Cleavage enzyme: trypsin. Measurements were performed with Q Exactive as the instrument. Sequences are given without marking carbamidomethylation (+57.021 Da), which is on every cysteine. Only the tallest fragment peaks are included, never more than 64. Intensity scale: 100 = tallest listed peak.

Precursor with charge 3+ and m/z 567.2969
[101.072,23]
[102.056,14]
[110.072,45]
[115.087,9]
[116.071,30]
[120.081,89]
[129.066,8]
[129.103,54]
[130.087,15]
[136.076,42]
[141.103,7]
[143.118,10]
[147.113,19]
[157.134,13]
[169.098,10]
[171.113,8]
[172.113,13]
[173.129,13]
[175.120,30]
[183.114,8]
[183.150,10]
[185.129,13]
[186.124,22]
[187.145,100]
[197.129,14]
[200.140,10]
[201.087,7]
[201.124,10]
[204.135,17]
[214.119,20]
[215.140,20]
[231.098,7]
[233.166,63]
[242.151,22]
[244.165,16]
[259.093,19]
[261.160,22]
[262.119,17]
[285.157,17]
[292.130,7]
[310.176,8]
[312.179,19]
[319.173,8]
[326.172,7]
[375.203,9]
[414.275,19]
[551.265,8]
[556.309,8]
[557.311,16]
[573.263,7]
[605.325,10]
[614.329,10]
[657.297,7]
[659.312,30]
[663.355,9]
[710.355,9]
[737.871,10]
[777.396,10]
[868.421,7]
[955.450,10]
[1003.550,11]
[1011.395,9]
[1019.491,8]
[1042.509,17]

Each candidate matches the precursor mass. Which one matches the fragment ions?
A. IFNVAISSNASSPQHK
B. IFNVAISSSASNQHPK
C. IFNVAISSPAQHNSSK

The answer is B.

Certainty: 0.99
Fragment annotation:
Q immonium: 101.072
H immonium: 110.072
F immonium: 120.081
y1-H2O+: 129.103
y1-NH3+: 130.087
y1+: 147.113
a2+: 233.166
y2+: 244.165
b2+: 261.160
internal NVA: 285.157
b3+: 375.203
y13++: 663.355
y6+: 710.355
b15++: 777.396
y8+: 868.421
y9+: 955.450
y10+: 1042.509